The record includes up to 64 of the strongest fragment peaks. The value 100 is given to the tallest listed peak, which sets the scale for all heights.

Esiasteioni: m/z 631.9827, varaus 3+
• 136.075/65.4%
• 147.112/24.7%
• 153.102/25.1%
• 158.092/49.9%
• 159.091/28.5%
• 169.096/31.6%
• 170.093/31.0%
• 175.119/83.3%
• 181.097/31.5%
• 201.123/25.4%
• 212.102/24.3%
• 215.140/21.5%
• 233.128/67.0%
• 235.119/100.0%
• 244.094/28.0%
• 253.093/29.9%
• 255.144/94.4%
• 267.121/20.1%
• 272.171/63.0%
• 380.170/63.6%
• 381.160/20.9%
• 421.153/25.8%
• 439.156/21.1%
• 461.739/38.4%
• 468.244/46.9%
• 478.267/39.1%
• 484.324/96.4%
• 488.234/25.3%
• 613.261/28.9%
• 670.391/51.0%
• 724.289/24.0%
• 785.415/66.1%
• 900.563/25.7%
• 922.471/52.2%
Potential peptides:
- HPYC[+57.0215]TTIVHDADLVPR: fairly high, 90%
PTMs: carbamidomethylation on C4
Molecular formula: C83H128N24O25S
Theoretical neutral mass: 1892.9203 Da
Precursor error: +3.1 ppm
Backbone bonds with an ion: 7 of 15
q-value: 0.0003
Organism: Chlamydomonas reinhardtii
Specificity: one end was not made by the enzyme
Assigned peaks: b2 (235.119), y4 (484.324), y2-NH3 (255.144), y1 (175.119), y7 (785.415), immonium Y (136.075), b3-H2O (380.170), y2 (272.171), y8 (922.471), y6 (670.391), y1-NH3 (158.092), y8++ (461.739), internal-HD (253.093), internal-PYC[+57.0215] (421.153), internal-TI (215.140), internal-HDAD (439.156)

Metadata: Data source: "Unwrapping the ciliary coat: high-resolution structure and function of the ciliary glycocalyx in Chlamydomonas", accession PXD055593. The sample derives from Chlamydomonas reinhardtii. Sample details: strain: M32; genotype: wild type; material: isolated cilia. Protein digestion was performed with trypsin. Instrument and fragmentation method: Q Exactive HF, HCD.